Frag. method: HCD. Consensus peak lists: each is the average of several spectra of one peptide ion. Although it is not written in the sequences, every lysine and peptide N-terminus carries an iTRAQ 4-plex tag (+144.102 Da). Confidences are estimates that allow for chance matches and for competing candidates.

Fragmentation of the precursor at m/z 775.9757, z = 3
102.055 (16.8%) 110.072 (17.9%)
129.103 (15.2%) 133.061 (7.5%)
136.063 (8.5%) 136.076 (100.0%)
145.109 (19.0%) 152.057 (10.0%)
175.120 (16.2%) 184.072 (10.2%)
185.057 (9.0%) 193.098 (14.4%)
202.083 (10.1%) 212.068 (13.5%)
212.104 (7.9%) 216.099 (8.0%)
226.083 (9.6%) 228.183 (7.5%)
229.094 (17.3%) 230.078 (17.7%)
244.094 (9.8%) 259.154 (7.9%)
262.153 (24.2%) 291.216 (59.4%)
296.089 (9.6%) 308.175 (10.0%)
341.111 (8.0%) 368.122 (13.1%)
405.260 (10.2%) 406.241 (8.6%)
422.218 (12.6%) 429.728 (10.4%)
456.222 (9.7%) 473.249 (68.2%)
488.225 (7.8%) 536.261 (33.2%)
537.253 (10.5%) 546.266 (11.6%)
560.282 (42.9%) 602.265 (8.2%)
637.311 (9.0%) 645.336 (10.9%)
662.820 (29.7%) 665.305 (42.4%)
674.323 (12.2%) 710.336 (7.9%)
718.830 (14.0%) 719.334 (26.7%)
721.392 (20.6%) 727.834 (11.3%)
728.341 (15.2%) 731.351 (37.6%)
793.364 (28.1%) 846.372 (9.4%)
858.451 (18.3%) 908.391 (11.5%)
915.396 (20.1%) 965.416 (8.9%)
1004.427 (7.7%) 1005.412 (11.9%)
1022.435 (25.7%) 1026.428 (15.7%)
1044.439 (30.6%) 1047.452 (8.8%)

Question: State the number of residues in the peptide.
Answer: Residues: 19.

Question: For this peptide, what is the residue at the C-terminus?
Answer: R (arginine).

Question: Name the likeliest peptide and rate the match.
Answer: YNNEQNGGYES[+79.9663]DGNSPNSR
Est. probability: 98%
Lower-ranked matches: -

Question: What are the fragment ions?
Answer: immonium E 102.06; immonium Y 136.08; whole tag 145.11; y1 175.12; internal-NS-18 184.07; internal-NS 202.08; internal-PN 212.10; internal-NE-28 216.10; internal-NE-18 226.08; internal-NN 229.09; internal-NE 244.09; y2 262.15; b1 308.18; b2 422.22; y4-17 456.22; y4 473.25; b3 536.26; y5 560.28; a4 637.31; b4 665.31; y6 674.32; y7 731.35; b5 793.36; y8 846.37; y9-98 915.40; b8-17 1004.43; y10-98 1044.44